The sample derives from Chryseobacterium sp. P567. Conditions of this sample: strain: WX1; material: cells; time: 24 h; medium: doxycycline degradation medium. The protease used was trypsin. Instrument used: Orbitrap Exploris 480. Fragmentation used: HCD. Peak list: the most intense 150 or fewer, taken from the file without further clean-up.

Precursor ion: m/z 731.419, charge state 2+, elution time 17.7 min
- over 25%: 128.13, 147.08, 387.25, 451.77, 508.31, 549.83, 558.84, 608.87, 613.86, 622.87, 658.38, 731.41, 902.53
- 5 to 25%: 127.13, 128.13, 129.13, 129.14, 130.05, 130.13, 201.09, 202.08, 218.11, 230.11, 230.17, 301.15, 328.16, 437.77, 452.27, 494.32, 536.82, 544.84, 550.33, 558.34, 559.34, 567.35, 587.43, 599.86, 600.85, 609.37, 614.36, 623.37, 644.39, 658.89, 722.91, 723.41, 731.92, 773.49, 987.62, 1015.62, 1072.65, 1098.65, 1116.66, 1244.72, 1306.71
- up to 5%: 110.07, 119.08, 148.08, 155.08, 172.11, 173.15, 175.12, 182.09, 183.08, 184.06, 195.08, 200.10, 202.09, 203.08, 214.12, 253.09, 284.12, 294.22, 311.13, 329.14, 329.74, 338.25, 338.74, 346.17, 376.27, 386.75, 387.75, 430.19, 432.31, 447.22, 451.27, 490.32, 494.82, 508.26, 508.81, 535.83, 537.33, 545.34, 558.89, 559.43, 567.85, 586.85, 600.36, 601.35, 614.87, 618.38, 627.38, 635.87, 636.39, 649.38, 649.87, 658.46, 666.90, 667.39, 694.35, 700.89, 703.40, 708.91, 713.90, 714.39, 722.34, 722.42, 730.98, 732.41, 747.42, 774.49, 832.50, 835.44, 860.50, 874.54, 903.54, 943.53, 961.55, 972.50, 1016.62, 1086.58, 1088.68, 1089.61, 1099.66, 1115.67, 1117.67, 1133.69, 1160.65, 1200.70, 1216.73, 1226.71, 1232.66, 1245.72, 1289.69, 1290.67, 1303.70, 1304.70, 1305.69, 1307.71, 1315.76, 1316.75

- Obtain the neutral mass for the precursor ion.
  The expression (m/z − 1.00728) × 2 evaluates to 1460.823 Da.

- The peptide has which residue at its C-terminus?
  Q, that is, glutamine.

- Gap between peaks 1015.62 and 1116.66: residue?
  A difference of 101.04 is observed; it matches threonine (T), residue mass 101.05.

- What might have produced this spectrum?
  [TMT6plex]-K[TMT6plex]ADEITQAQ
Conf.: very strong

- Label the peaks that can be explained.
  127.13 = reporter | 128.13 = reporter | 128.13 = reporter | 129.13 = reporter | 129.14 = reporter | 130.13 = reporter | 147.08 = y1 | 148.08 = y1 M+1 | 200.10 = y2-H2O | 201.09 = y2-NH3 | 202.09 = y2-NH3 M+1 | 218.11 = y2 | 230.11 = internal TQ | 230.17 = whole tag | 301.15 = internal TQA | 328.16 = y3-H2O | 329.14 = y3-NH3 | 346.17 = y3 | 430.19 = y4-NH3 | 447.22 = y4 | 451.77 = b4++ | 452.27 = b4++ M+1 | 508.31 = b5++ | 508.81 = b5++ M+1 | 549.83 = b6-H2O++ | 550.33 = b6-H2O++ M+1 | 558.84 = b6++ | 559.34 = b6++ M+1 | 559.43 = a1 | 587.43 = b1 | 613.86 = b7-H2O++ | 614.36 = b7-H2O++ M+1 | 614.87 = b7-H2O++ M+2 | 622.87 = b7++ | 623.37 = b7++ M+1 | 649.38 = b8-H2O++ | 649.87 = b8-NH3++ | 658.38 = b8++ | 658.46 = b2 | 658.89 = b8++ M+1 | 722.91 = prec-NH3++ | 723.41 = prec-NH3++ M+1 | 773.49 = b3 | 774.49 = b3 M+1 | 874.54 = a4 | 902.53 = b4 | 903.54 = b4 M+1 | 987.62 = a5 | 1015.62 = b5 | 1016.62 = b5 M+1 | 1088.68 = a6 | 1098.65 = b6-H2O | 1099.66 = b6-H2O M+1 | 1116.66 = b6 | 1117.67 = b6 M+1 | 1216.73 = a7 | 1226.71 = b7-H2O | 1244.72 = b7 | 1245.72 = b7 M+1 | 1315.76 = b8

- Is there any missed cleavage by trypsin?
  Yes, 1: after K1.